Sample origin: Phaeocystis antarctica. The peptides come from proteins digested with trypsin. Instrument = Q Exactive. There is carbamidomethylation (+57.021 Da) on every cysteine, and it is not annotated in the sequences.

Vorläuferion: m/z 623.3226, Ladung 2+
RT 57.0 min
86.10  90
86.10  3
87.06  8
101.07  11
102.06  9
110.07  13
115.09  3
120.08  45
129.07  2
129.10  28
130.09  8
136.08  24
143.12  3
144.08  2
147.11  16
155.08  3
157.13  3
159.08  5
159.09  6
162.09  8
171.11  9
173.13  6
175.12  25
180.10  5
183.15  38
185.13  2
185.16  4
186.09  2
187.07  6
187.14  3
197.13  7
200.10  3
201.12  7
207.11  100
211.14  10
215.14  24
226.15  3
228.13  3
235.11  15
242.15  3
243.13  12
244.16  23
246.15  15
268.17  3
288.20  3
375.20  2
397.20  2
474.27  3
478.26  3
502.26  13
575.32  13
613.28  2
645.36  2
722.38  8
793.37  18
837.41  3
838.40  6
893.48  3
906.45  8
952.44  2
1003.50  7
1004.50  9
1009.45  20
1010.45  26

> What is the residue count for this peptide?
Residue count: 11.

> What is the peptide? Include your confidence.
{"LEPLGEESFPK": 0.99}

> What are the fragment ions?
Imm-L/I	86.10
Imm-F	120.08
y1-H2O	129.10
a2	215.14
y2	244.16
y7	793.37
y1	147.11
y9++	502.26
b2	243.13
Imm-E	102.06
y1-NH3	130.09
y8	906.45
internal PLG	268.17
y4	478.26
y2-H2O	226.15
internal EPLG	397.20
internal PLGEES	613.28

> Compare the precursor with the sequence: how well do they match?
By calculation the m/z is 623.3217, which means an error of +1.4 ppm.